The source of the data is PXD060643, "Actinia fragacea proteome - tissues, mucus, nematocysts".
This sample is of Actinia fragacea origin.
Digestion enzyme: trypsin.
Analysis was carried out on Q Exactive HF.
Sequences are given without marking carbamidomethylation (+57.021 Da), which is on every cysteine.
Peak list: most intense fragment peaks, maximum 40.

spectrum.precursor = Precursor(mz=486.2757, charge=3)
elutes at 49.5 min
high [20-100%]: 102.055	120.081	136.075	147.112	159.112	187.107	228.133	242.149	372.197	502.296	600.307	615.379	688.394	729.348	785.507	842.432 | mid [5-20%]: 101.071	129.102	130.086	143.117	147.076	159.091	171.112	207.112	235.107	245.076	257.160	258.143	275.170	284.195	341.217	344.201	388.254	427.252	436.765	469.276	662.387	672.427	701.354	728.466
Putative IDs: {"RNTLDEILNLQK": 0.99}
Molecular formula: C62H109N19O21
Error: +0.5 ppm
Intensity explained: 66%
Bonds covered: 8 of 11
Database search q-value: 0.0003
Neutral mass: 1455.805 Da
Residues whose order the peaks leave open: R1-T3, L4-D5
Peak assignments:
729.35 b6
600.31 b5
615.38 y5
372.20 b3
502.30 y4
228.13 LN internal
242.15 LQ internal
102.06 imm(E)
842.43 b7
147.11 y1
258.14 y2-NH3
129.10 y1-H2O
101.07 imm(Q)
701.35 a6
245.08 DE internal
275.17 y2
388.25 y3
341.22 ILN internal
130.09 y1-NH3
257.16 y2-H2O
728.47 y6
344.20 a3
469.28 LNLQ internal